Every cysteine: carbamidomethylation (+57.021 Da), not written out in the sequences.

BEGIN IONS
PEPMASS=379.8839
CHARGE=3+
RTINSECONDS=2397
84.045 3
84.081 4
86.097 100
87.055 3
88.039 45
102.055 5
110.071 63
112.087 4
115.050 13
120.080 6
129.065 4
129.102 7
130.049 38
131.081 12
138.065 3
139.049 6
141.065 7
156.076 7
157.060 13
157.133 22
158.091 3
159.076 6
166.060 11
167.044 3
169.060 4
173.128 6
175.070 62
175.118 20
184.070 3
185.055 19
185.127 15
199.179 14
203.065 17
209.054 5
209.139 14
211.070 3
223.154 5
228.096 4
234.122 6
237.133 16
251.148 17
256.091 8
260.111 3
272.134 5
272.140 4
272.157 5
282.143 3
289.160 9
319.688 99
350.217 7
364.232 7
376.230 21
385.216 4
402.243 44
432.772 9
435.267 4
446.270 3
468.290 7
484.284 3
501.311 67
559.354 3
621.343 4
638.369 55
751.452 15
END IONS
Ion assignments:
mz,ion
175.12,y_1
289.16,y_2
402.24,y_3
501.31,y_4
638.37,y_5
319.69,y_5^2+
751.45,y_6
376.23,y_6^2+
432.77,y_7^2+
468.29,y_8^2+
203.07,b_2
158.09,y_1-NH3
272.13,y_2-NH3
385.22,y_3-NH3
484.28,y_4-NH3
621.34,y_5-NH3
185.06,b_2-H2O
256.09,b_3-H2O
88.04,a_1
175.07,a_2
131.08,internal SA-CO
141.07,internal SA-H2O
157.13,internal AL-CO
159.08,internal SA
185.13,internal AL
209.14,internal HV-CO
223.15,internal IH-CO
237.13,internal HV
251.15,internal IH
272.16,internal SAL
350.22,internal IHV
364.23,internal LIH
435.27,internal ALIH
86.10,imm L/I
87.06,imm N
110.07,imm H
112.09,imm R-NH3
Likeliest peptide: DSALIHVLNR
ID confidence: confident, 99%
Alternative assignments: none in contention
Modifications: none
Calculated monoisotopic mass: 1136.6302 Da
Precursor mass error: -0.3 ppm
Bonds covered: 8 of 9
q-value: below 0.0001
Species: Phaeodactylum tricornutum
Precursor neutral mass: 1136.630 Da

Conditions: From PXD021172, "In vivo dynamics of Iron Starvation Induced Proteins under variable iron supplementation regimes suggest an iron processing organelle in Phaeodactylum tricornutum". The sample was taken from Phaeodactylum tricornutum. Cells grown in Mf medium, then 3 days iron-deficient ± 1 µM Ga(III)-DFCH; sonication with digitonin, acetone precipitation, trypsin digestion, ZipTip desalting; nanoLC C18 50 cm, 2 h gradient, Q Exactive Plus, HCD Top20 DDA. Conditions of this sample: material: cells. Proteins were digested with trypsin. What were the spectra measured on? Q Exactive Plus.